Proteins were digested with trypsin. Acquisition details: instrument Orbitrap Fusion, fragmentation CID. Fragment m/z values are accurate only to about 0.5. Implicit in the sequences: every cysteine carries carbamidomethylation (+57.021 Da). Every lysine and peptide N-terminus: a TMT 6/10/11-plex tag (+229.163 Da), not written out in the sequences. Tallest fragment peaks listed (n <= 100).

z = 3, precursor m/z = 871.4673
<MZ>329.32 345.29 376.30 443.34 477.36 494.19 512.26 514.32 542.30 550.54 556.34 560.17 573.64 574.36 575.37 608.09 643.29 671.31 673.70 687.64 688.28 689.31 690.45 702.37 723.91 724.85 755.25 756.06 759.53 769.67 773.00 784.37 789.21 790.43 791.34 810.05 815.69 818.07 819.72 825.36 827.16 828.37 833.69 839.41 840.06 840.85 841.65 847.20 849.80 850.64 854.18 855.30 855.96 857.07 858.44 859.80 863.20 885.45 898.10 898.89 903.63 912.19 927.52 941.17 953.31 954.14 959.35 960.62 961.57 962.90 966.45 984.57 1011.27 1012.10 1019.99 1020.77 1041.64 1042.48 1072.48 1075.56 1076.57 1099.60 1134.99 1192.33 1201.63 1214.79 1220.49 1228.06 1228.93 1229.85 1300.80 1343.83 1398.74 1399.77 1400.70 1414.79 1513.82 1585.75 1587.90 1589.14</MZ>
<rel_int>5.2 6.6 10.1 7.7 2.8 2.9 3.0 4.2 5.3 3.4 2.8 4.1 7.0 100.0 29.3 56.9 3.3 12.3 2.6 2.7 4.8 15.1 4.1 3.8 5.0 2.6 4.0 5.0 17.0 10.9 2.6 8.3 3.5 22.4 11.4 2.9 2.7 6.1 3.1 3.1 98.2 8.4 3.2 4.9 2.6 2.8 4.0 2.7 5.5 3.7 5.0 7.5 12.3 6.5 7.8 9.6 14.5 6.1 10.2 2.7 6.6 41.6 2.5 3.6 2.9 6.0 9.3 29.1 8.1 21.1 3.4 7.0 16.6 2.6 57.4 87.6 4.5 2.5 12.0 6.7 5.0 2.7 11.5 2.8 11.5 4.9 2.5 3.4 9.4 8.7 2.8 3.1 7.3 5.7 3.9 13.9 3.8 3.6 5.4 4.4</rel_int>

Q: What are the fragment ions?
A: 376.30: y1 +K; 477.36: y2 +T; 574.36: y3 +P; 689.31: y4 +D; 790.43: y5 +T; 960.62: y7 +GL; 1075.56: y8 +D; 1398.74: y10 +CY; 1513.82: y11 +D; 1134.99: y17(2+); 702.37: b2 +DK; 1099.60: b7; 1214.79: b8 +D; 608.09: b8(2+); 769.67: b10(2+) +CY; 827.16: b11(2+) +D; 912.19: b13(2+) +GL; 962.90: b14(2+) +T; 1019.99: b15(2+) +D; 556.34: y3-H2O; 671.31: y4-H2O; 1011.27: b15-H2O(2+); 575.37: y3+i; 690.45: y4+i; 791.34: y5+i; 961.57: y7+i; 1076.57: y8+i; 1399.77: y10+i

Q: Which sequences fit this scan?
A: DKIGGGIDCYDGLTDPTK
Estimated confidence: 99%
Could also be: none

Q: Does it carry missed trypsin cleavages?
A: 1, namely after K2.